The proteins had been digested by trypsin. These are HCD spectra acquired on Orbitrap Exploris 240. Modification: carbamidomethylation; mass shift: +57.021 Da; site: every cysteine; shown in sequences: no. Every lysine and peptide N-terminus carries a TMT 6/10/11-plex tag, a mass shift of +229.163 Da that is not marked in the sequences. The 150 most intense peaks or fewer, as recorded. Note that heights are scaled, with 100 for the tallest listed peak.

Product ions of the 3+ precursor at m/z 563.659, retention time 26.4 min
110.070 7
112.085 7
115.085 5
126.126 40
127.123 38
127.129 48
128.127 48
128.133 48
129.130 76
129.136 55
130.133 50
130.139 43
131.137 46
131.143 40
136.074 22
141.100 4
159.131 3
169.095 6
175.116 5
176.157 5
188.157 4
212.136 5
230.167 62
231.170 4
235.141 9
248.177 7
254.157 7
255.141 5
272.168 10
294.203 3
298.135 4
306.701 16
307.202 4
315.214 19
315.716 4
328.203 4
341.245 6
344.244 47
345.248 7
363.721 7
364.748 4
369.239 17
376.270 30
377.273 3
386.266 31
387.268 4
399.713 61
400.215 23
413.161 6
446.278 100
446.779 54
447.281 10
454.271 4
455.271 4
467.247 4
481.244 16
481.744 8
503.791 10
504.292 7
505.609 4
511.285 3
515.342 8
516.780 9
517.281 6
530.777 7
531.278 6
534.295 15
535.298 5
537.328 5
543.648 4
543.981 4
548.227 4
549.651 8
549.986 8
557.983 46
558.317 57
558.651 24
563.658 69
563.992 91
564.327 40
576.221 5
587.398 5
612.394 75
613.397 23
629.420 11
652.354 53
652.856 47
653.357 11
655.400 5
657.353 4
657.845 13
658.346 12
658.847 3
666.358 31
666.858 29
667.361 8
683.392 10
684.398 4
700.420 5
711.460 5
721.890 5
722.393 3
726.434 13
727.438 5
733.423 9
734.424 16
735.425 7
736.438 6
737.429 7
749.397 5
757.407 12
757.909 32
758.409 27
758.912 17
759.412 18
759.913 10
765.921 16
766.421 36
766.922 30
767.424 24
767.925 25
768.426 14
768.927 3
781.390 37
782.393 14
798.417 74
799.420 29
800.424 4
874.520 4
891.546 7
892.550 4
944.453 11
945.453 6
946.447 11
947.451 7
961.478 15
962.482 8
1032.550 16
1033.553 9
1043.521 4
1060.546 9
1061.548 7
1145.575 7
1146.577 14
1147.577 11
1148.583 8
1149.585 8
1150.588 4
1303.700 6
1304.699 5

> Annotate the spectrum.
376.270 -> y(1), 629.420 -> y(3), 315.214 -> y(3)^2, 364.748 -> y(4)^2, 891.546 -> y(5), 446.278 -> y(5)^2, 503.791 -> y(6)^2, 1303.700 -> y(9), 652.354 -> y(9)^2, 386.266 -> b(1), 683.392 -> b(4), 798.417 -> b(5), 399.713 -> b(5)^2, 961.478 -> b(6), 481.244 -> b(6)^2, 1060.546 -> b(7), 530.777 -> b(7)^2, 657.353 -> b(9)^2, 515.342 -> y(2)-NH3, 612.394 -> y(3)-NH3, 306.701 -> y(3)-NH3^2, 711.460 -> y(4)-NH3, 874.520 -> y(5)-NH3, 537.328 -> b(3)-NH3, 781.390 -> b(5)-NH3, 944.453 -> b(6)-NH3, 1043.521 -> b(7)-NH3, 655.400 -> a(4), 1032.550 -> a(7), 557.983 -> parent-NH3^3, 563.658 -> parent^3, 141.100 -> internal PA-CO, 169.095 -> internal PA, 254.157 -> internal PR, 298.135 -> internal PAE, 413.161 -> internal PAED, 576.221 -> internal PAEDY, 112.085 -> R-NH3 immonium, 136.074 -> Y immonium, 230.167 -> cleaved tag, 126.126 -> reporter, 127.123 -> reporter, 127.129 -> reporter, 128.127 -> reporter, 128.133 -> reporter, 129.130 -> reporter, 129.136 -> reporter, 130.133 -> reporter, 130.139 -> reporter, 131.137 -> reporter, 131.143 -> reporter, 231.170 -> cleaved tag iso1, 307.202 -> y(3)-NH3^2 iso1, 315.716 -> y(3)^2 iso1, 377.273 -> y(1) iso1, 387.268 -> b(1) iso1, 400.215 -> b(5)^2 iso1, 446.779 -> y(5)^2 iso1, 447.281 -> y(5)^2 iso2, 481.744 -> b(6)^2 iso1, 504.292 -> y(6)^2 iso1, 531.278 -> b(7)^2 iso1, 558.317 -> parent-NH3^3 iso1, 558.651 -> parent-NH3^3 iso2, 563.992 -> parent^3 iso1, 564.327 -> parent^3 iso2, 613.397 -> y(3)-NH3 iso1, 652.856 -> y(9)^2 iso1, 653.357 -> y(9)^2 iso2, 684.398 -> b(4) iso1, 782.393 -> b(5)-NH3 iso1, 799.420 -> b(5) iso1, 800.424 -> b(5) iso2, 892.550 -> y(5) iso1, 945.453 -> b(6)-NH3 iso1, 962.482 -> b(6) iso1, 1033.553 -> a(7) iso1, 1061.548 -> b(7) iso1, 1304.699 -> y(9) iso1

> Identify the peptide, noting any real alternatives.
RPAEDYVPRK
Estimated probability: 99%

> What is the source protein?
Transcription elongation factor A protein-like 3 (Tceal3, Q8R0A5), residues 99 to 108; number of other genes with the same peptide: 2.

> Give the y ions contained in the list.
y1, y3, y4, y5, y6 and y9.

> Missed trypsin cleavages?
The chain stayed uncut after R9, which makes 1.

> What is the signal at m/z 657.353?
m/z 657.353: b(9)^2, the first 9 residues (RPAEDYVPR), charge 2+.